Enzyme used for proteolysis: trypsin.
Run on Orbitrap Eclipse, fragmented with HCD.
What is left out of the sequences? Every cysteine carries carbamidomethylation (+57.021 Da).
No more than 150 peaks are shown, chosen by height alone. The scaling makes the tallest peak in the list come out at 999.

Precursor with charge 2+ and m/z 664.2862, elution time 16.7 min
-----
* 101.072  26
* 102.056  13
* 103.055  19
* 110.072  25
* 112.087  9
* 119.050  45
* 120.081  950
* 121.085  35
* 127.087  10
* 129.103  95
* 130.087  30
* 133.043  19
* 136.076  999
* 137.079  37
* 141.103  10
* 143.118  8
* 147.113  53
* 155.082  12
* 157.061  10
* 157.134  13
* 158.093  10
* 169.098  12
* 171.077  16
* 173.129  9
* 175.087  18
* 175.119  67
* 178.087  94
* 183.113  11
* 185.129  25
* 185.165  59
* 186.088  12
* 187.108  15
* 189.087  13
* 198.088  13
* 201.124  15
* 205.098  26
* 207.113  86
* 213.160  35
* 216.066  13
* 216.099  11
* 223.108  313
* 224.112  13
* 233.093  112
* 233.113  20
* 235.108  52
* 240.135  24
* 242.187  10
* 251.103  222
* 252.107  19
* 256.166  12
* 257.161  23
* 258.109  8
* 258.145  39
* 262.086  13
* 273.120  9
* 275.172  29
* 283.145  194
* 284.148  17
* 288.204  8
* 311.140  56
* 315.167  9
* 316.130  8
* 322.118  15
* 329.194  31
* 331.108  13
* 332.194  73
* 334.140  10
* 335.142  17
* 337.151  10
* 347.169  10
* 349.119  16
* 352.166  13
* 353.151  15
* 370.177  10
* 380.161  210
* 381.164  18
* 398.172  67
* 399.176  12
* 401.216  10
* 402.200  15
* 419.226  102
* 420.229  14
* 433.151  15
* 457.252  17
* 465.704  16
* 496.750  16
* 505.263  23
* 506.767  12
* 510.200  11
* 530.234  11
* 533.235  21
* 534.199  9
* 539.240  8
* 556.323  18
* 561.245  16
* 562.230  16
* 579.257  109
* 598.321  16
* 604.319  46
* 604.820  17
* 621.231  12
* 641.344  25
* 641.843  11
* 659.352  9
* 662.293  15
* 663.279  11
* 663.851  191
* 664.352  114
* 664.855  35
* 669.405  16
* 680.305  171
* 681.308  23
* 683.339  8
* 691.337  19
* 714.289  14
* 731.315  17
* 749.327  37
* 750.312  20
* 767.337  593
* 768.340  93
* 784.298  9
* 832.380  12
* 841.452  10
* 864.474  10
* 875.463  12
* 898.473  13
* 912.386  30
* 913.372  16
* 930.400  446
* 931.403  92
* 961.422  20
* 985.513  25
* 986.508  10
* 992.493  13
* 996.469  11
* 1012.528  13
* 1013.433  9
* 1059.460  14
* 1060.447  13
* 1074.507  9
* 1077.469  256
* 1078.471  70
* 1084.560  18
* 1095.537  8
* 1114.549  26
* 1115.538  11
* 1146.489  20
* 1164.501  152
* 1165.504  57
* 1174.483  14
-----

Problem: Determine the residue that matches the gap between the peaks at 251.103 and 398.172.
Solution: The spacing comes out at 147.069. That corresponds to phenylalanine (F), residue mass 147.068.

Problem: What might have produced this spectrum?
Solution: YSFYSTCSGQK
Match probability: 0.99
Next best: none

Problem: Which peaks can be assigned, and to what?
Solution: 101.072 Imm-Q, 120.081 Imm-F, 121.085 Imm-F isotope, 129.103 y(1)-H2O, 130.087 y(1)-NH3, 133.043 Imm-C(cam), 136.076 Imm-Y, 137.079 Imm-Y isotope, 147.113 y(1), 158.093 GQ-CO internal, 171.077 ST-H2O internal, 186.088 GQ internal, 189.087 ST internal, 207.113 SF-CO internal, 223.108 a(2), 224.112 a(2) isotope, 233.093 b(2)-H2O, 235.108 SF internal, 251.103 b(2), 252.107 b(2) isotope, 257.161 y(2)-H2O, 258.145 y(2)-NH3, 262.086 TC internal, 273.120 SGQ internal, 275.172 y(2), 283.145 FY-CO internal, 284.148 FY-CO internal isotope, 311.140 FY internal, 315.167 y(3)-NH3, 331.108 STC-H2O internal, 332.194 y(3), 349.119 STC internal, 370.177 a(3), 380.161 b(3)-H2O, 381.164 b(3)-H2O isotope, 398.172 b(3), 399.176 b(3) isotope, 401.216 y(4)-H2O, 402.200 y(4)-NH3, 419.226 y(4), 420.229 y(4) isotope, 433.151 CSGQ internal, 465.704 y(8)²⁺, 530.234 y(9)-H2O²⁺, 539.240 y(9)²⁺, 562.230 y(5)-NH3, 579.257 y(5), 662.293 y(6)-H2O, 680.305 y(6), 681.308 y(6) isotope, 750.312 y(7)-NH3, 767.337 y(7), 768.340 y(7) isotope, 912.386 y(8)-H2O, 913.372 y(8)-NH3, 930.400 y(8), 931.403 y(8) isotope, 1059.460 y(9)-H2O, 1060.447 y(9)-NH3, 1077.469 y(9), 1078.471 y(9) isotope, 1146.489 y(10)-H2O, 1164.501 y(10), 1165.504 y(10) isotope